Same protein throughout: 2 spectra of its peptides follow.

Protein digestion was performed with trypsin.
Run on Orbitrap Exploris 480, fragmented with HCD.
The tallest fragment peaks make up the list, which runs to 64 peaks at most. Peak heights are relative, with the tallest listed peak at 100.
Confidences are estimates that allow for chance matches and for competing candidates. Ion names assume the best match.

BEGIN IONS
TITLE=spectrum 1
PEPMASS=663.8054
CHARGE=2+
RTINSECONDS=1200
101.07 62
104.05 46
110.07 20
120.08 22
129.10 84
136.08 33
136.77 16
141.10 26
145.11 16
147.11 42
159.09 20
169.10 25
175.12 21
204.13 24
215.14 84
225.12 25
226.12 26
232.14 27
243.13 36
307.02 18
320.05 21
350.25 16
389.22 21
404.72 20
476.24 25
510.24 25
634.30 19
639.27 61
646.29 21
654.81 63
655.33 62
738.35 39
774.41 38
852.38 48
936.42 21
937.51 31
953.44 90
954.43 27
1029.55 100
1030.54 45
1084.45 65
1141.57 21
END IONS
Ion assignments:
ion	m/z
y8	953.44
a2	215.14
y9	1084.45
y5	639.27
y7	852.38
imm. M	104.05
y6	738.35
b2	243.13
imm. Y	136.08
y2	232.14
b2-H2O	225.12
y4	510.24
y1	175.12
y8-NH3	936.42
Interpretation: EIMTNVEYDGR 0.99

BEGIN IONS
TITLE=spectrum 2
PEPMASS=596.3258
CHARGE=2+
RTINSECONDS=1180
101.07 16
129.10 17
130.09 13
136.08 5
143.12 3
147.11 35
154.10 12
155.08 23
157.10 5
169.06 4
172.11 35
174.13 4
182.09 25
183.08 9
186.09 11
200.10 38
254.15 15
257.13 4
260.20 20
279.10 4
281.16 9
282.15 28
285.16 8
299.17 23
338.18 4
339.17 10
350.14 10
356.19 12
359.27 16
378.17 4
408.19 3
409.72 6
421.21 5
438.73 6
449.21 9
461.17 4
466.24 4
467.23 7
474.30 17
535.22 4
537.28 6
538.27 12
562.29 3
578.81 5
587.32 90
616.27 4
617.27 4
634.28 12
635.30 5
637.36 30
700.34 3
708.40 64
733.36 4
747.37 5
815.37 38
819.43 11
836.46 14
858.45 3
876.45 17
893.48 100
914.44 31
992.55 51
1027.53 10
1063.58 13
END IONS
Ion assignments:
ion	m/z
y8	893.48
precursor-H2O++	587.32
y6	708.40
y9	992.55
b2	200.10
b8-H2O	815.37
a2	172.11
y1	147.11
b9-H2O	914.44
y5	637.36
b3-NH3	282.15
b2-H2O	182.09
b3	299.17
y2	260.20
y1-H2O	129.10
y4	474.30
y8-NH3	876.45
y3	359.27
a1	101.07
y7	836.46
y10	1063.58
y1-NH3	130.09
b4	356.19
b6-NH3	538.27
y7-NH3	819.43
int. GQ	186.09
int. AYD	350.14
b10-H2O	1027.53
b4-NH3	339.17
int. AYDV	449.21
b2-NH3	183.08
b3-H2O	281.16
int. VGQ	285.16
b5-NH3	467.23
y7-H2O++	409.72
b6-H2O	537.28
y8-NH3++	438.73
imm. Y	136.08
int. VG	157.10
int. GQA	257.13
b5-H2O	466.24
b4-H2O	338.18
int. YDV	378.17
int. YD	279.10
b7-H2O	700.34
Interpretation: QAVGQAYDVIK 0.99

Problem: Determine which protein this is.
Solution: Chemotaxis protein (C3Y92_18245, A0A4P6HP75, Solidesulfovibrio carbinolicus).

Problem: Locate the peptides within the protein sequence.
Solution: QAVGQAYDVIK (61-71), EIMTNVEYDGR (527-537).

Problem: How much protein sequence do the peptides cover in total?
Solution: 22 of 884 residues covered (2%).